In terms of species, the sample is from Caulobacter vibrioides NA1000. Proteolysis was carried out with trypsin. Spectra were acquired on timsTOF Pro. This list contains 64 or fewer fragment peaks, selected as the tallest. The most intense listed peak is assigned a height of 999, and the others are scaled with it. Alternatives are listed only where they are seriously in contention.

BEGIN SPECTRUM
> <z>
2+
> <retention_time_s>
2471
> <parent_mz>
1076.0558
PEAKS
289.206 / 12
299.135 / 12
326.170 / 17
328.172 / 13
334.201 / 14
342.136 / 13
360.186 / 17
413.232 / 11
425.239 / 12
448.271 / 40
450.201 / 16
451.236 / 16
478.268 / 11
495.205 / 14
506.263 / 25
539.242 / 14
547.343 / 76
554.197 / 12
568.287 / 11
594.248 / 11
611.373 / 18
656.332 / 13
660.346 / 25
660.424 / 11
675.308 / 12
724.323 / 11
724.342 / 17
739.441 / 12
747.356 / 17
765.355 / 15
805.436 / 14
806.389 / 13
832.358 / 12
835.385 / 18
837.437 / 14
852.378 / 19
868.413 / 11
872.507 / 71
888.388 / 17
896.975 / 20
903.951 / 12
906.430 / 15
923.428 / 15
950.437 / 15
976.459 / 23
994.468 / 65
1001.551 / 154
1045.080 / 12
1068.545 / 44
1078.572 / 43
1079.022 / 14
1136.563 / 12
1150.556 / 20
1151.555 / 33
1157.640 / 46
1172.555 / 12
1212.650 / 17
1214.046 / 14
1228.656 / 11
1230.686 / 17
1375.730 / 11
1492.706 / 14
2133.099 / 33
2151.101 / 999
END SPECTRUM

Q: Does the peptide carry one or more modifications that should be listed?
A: Yes. Mods: oxidation on M7.

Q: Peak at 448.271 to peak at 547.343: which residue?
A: The step is 99.072; valine (V) has residue mass 99.068 and matches it.

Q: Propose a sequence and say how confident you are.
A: TGSLFAM(+15.99)QAAGVEPDIVTLSK (firm)

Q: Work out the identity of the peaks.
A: prec at 2151.101, y9 at 1001.551, y5 at 547.343, y8 at 872.507, b10 at 994.468, y11 at 1157.640, y4 at 448.271, b5 at 506.263, b10-H2O at 976.459, y17++ at 896.975, b12 at 1150.556, b8 at 852.378, int VEP at 326.170, b7 at 724.342, b9 at 923.428, int PDIV at 425.239, y12 at 1228.656, a5 at 478.268, y6 at 660.424

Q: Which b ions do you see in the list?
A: b5, b7, b8, b9, b10 and b12.

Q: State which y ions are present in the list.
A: y4, y5, y6, y8, y9, y11, y12 and y17.